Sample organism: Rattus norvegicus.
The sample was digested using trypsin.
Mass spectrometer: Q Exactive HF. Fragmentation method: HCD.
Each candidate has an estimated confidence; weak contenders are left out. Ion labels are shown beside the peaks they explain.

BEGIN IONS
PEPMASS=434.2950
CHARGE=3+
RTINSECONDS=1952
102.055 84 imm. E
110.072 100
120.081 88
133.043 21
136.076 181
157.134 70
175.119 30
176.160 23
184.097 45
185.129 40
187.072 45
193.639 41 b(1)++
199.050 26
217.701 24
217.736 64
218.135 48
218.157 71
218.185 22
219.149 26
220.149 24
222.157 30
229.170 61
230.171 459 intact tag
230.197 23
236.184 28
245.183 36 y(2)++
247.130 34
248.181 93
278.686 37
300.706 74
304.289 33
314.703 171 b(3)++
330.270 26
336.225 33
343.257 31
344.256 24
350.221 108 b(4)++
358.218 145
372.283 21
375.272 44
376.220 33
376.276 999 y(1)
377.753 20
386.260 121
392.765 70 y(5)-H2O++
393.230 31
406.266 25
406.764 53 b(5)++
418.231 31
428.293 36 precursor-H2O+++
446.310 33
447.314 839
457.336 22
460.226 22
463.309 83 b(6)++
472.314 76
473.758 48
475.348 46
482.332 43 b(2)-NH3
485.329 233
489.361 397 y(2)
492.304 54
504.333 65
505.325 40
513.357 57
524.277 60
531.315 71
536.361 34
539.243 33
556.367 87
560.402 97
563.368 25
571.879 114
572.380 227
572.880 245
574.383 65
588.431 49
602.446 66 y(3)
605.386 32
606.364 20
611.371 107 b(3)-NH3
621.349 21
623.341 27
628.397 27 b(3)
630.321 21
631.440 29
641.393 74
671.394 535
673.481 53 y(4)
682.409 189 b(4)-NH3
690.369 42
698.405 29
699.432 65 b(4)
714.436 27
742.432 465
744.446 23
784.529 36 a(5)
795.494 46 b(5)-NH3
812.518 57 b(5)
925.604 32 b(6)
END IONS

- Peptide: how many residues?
  7 residues long.

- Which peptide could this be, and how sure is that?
  #1 (+229.16)-RIEAILK(+229.16) - 0.90
#2 (+229.16)-RLEALLK(+229.16) - 0.05
I/L variants: identical fragment masses.

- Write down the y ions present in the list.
  y1, y2, y3 and y4.

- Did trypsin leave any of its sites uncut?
  The enzyme failed to cut after R1, giving a count of 1.

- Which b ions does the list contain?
  b1, b3, b4, b5 and b6.

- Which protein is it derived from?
  Kinectin 1 (Ktn1, A0A8I6A4W2), residues 919 to 925; it is shared, with other genes numbering 2.